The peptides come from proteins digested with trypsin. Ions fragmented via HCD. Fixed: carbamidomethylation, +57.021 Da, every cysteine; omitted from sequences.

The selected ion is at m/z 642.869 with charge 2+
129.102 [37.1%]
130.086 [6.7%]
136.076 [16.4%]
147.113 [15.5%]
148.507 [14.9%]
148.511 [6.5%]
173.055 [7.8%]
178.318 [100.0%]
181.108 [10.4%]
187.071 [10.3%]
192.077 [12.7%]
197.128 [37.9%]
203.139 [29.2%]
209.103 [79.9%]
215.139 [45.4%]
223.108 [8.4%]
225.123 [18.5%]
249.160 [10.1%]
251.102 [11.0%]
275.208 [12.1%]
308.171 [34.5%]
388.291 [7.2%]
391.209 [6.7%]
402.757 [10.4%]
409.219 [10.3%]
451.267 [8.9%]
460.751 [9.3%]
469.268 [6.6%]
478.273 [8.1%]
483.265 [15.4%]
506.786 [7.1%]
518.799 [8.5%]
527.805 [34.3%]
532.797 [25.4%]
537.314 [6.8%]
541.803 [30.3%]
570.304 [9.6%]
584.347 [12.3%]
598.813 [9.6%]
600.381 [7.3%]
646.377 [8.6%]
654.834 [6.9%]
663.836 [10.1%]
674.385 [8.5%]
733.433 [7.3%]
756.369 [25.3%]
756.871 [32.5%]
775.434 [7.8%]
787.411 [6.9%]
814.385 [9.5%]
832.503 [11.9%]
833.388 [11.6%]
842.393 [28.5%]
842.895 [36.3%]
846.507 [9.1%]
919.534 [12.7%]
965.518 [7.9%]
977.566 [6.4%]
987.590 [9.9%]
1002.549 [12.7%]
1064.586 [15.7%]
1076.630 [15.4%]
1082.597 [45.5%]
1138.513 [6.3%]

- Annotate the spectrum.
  {"203.14": "y_2 +IA", "977.57": "y_9", "1076.63": "y_10 +V", "209.10": "b_2 +AH", "308.17": "b_3 +V", "409.22": "b_4 +T", "537.31": "b_5 +K", "733.43": "b_7 +PV", "832.50": "b_8 +V", "919.53": "b_9 +S", "1082.60": "b_10 +Y", "541.80": "b_10++", "391.21": "b_4-H2O", "451.27": "b_9-H2O++", "1064.59": "b_10-H2O", "532.80": "b_10-H2O++", "181.11": "a_2", "136.08": "imm. Y"}

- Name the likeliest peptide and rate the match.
  - AHVTKPVVSYIA [99%]

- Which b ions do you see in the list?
  b2, b3, b4, b5, b7, b8, b9 and b10.